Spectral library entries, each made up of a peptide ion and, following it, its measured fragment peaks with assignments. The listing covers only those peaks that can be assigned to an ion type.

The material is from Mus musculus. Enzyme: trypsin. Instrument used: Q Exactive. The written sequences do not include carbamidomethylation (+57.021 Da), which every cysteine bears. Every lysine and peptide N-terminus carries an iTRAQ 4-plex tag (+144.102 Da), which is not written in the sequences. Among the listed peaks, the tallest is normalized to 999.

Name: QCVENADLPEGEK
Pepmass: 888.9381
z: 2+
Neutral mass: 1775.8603
145.11   551 "intact tag";
245.17   132 "a1";
273.17   477 "b1";
284.12   95 "internal-PEG";
291.21   898 "y1";
402.24   76 "y2-H2O";
405.20   168 "a2";
413.17   60 "internal-PEGE";
420.26   100 "y2";
433.20   546 "b2";
459.27   59 "y3-H2O";
477.28   680 "y3";
504.27   118 "a3";
532.26   251 "b3";
588.31   79 "y4-H2O";
606.32   99 "y4";
661.31   161 "b4";
685.36   98 "y5-H2O";
703.37   999 "y5";
775.35   174 "b5";
816.46   337 "y6";
846.39   77 "b6";
944.39   219 "b7-NH3";
961.42   327 "b7";
1116.56   66 "y9";
1245.60   72 "y10"
Confidence: 0.99

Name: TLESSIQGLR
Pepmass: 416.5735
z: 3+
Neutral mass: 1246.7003
101.07   87 "Q immonium";
102.06   107 "E immonium";
112.09   64 "R-NH3 immonium";
143.12   162 "internal-GL-CO";
145.11   361 "intact tag";
158.09   359 "y1-NH3";
171.11   63 "internal-GL";
175.12   984 "y1";
186.09   69 "internal-QG";
218.16   175 "a1";
246.16   375 "b1";
271.18   118 "y2-NH3";
288.20   131 "y2";
299.17   80 "internal-IQG";
328.20   111 "y3-NH3";
331.25   73 "a2";
345.22   674 "y3";
359.24   336 "b2";
455.27   161 "y4-H2O";
456.26   413 "y4-NH3";
460.29   122 "a3";
473.28   999 "y4";
488.28   566 "b3";
557.30   369 "b4-H2O";
575.32   176 "b4";
586.37   144 "y5";
634.35   60 "a5";
644.34   281 "b5-H2O";
662.35   74 "b5"
Confidence: 0.99

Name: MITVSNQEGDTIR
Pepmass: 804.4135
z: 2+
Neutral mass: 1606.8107
112.09   76 "R-NH3 immonium";
145.11   999 "intact tag";
158.09   121 "y1-NH3";
175.12   674 "y1";
248.15   262 "a1";
271.18   97 "y2-NH3";
276.15   653 "b1";
288.20   142 "y2";
389.25   426 "y3";
472.27   486 "b3-H2O";
490.28   215 "b3";
561.30   241 "y5";
589.35   94 "b4";
932.44   109 "y8";
1019.47   391 "y9";
1118.54   228 "y10";
1332.68   210 "y12"
Confidence: 0.99

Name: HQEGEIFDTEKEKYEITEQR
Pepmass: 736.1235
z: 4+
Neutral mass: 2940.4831
101.07   146 "Q immonium";
102.06   165 "E immonium";
110.07   999 "H immonium";
120.08   426 "F immonium";
136.08   228 "Y immonium";
145.11   911 "intact tag";
175.12   925 "y1";
286.15   140 "y2-NH3";
303.18   694 "y2";
533.27   195 "y4";
596.29   170 "b4";
605.83   195 "y8²⁺";
614.67   224 "y12³⁺";
615.00   284 "y12³⁺+i";
646.35   180 "y5";
725.34   499 "b5";
775.39   257 "y6";
806.45   208 "y10²⁺";
838.42   144 "b6";
921.50   427 "y12²⁺";
938.46   219 "y7";
1052.55   237 "y14²⁺"
Confidence: 0.99

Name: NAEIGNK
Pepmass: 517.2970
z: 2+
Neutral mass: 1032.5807
145.11   405 "intact tag";
231.16   106 "a1";
259.15   409 "b1";
291.21   502 "y1";
302.19   80 "a2";
330.19   173 "b2";
388.23   94 "y2-NH3";
405.26   257 "y2";
431.24   184 "a3";
442.21   67 "b3-NH3";
444.27   33 "y3-H2O";
445.25   57 "y3-NH3";
459.23   732 "b3";
462.28   999 "y3";
508.29   50 "parent-H2O²⁺";
508.79   98 "parent-NH3²⁺";
544.32   54 "a4";
557.35   28 "y4-H2O";
558.34   40 "y4-NH3";
572.32   162 "b4";
575.36   676 "y4";
629.34   59 "b5";
686.40   127 "y5-H2O";
704.41   212 "y5";
743.38   39 "b6";
757.44   28 "y6-H2O";
758.42   36 "y6-NH3";
775.44   384 "y6"
Confidence: 0.99

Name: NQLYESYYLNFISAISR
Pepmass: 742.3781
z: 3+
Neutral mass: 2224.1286
102.06   56 "E immonium";
120.08   214 "F immonium";
136.08   999 "Y immonium";
145.11   94 "intact tag";
175.12   215 "y1";
183.11   53 "internal-IS-H2O";
201.12   56 "internal-IS";
228.13   42 "internal-LN";
251.10   48 "internal-SY";
259.15   75 "b1";
387.21   151 "b2";
446.27   51 "y4";
472.30   53 "a3";
500.30   269 "b3";
533.30   138 "y5";
646.39   164 "y6";
663.36   201 "b4";
792.40   155 "b5";
861.42   230 "b6-H2O";
879.43   190 "b6";
1014.50   49 "a7";
1024.48   105 "b7-H2O";
1042.49   38 "b7"
Confidence: 0.90